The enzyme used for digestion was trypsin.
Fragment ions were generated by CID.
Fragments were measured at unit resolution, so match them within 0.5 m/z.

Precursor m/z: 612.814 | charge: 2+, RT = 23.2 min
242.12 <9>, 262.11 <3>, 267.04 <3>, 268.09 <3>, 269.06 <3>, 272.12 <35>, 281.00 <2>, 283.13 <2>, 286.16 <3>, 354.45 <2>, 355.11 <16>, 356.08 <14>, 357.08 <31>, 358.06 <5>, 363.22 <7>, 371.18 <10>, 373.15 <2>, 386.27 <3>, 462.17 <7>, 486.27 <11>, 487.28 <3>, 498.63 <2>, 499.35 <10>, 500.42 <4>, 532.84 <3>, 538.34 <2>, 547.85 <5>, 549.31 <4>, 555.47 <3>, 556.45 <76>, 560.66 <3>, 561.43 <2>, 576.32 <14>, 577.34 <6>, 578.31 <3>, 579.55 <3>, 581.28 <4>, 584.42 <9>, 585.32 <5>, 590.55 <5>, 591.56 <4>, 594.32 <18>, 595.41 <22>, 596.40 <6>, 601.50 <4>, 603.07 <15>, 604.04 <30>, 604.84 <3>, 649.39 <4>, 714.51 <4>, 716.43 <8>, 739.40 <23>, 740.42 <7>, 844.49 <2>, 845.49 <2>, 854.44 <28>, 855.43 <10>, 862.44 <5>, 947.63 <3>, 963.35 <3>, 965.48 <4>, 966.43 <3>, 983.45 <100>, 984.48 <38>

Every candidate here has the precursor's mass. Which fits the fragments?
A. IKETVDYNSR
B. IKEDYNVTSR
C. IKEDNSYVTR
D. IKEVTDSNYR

Select B (IKEDYNVTSR). Looking at matched b and y ions, we get 8 for A, 14 for B, 8 for C and 6 for D.

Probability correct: 0.99
Fragment ions: 242.12 is b2, 262.11 is y2, 363.22 is y3, 371.18 is b3, 486.27 is b4, 487.28 is b4 isotope, 556.45 is y9++, 576.32 is y5, 577.34 is y5 isotope, 604.04 is parent-H2O++, 649.39 is b5, 739.40 is y6, 740.42 is y6 isotope, 844.49 is b7-H2O, 845.49 is b7-NH3, 854.44 is y7, 855.43 is y7 isotope, 862.44 is b7, 965.48 is y8-H2O, 983.45 is y8, 984.48 is y8 isotope